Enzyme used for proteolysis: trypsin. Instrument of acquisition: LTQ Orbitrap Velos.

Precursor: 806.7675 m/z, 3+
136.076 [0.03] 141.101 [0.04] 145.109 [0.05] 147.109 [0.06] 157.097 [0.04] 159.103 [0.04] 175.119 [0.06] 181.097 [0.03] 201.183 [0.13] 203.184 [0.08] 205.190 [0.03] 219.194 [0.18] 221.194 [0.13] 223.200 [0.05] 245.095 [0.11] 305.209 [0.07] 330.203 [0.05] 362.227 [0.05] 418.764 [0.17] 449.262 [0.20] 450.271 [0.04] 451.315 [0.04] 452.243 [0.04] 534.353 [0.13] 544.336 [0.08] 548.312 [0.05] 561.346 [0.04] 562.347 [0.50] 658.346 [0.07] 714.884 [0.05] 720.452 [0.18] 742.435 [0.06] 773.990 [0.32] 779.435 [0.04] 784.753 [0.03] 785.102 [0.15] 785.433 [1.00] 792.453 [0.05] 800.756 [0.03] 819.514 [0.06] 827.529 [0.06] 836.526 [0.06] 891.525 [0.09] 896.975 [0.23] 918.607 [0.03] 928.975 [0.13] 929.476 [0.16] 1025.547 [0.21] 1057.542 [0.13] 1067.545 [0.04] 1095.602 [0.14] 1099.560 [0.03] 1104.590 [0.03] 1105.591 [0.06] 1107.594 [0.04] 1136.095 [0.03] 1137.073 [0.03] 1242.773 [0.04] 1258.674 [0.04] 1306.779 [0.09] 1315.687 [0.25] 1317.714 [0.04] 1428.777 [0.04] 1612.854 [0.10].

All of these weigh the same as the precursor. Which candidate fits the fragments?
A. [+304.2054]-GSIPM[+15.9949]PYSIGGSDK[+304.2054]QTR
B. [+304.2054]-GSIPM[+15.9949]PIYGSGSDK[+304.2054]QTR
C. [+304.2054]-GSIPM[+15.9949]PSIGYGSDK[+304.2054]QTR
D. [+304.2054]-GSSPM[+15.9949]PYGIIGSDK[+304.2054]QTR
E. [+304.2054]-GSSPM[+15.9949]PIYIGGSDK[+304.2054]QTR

C fits best. How many b and y ions match? 10 for A, 10 for B, 15 for C, 7 for D and 9 for E.

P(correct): 0.99
Peak annotations:
136.076 imm Y
175.119 y1
305.209 intact tag
362.227 b1
418.764 y4^2+
449.262 b2
534.353 a3
544.336 b3-18
548.312 y7^2+
562.347 b3
658.346 y9^2+
714.884 y10^2+
742.435 b5-64
785.433 prec-64^3+
800.756 prec-18^3+
819.514 y4-17
836.526 y4
896.975 y14-64^2+
928.975 y14^2+
929.476 y14^2+ M+1
1095.602 y7
1258.674 y8
1315.687 y9
1428.777 y10
1612.854 y12